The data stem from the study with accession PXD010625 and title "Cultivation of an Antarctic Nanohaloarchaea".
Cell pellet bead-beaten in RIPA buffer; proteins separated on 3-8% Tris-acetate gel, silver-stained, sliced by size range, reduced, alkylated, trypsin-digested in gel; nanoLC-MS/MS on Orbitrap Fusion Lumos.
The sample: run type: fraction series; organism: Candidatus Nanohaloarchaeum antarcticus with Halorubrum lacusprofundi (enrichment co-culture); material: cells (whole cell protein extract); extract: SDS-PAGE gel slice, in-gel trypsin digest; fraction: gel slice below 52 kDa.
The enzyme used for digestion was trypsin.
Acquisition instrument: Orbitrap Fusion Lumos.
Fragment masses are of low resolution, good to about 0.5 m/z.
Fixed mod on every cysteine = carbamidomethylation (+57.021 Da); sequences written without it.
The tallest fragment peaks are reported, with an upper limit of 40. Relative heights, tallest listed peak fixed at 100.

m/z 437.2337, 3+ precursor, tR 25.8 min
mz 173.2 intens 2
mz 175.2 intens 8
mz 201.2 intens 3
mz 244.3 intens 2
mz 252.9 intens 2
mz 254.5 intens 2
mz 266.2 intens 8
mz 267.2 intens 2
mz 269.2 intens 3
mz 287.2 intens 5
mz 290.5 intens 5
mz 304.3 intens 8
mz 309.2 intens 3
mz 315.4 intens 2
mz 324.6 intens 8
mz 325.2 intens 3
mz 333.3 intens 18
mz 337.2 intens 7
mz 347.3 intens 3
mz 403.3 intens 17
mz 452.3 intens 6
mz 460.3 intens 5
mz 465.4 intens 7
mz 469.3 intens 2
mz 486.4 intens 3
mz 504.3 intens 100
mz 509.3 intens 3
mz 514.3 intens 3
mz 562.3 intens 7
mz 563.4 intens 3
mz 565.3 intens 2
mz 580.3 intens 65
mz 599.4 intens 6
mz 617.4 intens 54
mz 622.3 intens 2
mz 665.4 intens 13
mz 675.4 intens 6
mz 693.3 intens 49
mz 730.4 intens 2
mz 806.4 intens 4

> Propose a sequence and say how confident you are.
  AGHAQDIITVER 99%

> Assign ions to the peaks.
175.2: y1 +R, 304.3: y2 +E, 403.3: y3 +V, 504.3: y4 +T, 617.4: y5 +I, 730.4: y6 +I, 266.2: b3 +AGH, 337.2: b4 +A, 465.4: b5 +Q, 580.3: b6 +D, 693.3: b7 +I, 347.3: b7(2+), 806.4: b8 +I, 287.2: y2-NH3, 486.4: y4-H2O, 599.4: y5-H2O, 562.3: b6-H2O, 675.4: b7-H2O, 665.4: a7, 563.4: b6-H2O iso1

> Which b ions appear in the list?
b3, b4, b5, b6, b7 and b8.

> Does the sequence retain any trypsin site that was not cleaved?
None were missed.

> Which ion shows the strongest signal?
The peak at m/z 504.3 belongs to y4, i.e. the last 4 residues (TVER), charge 1+.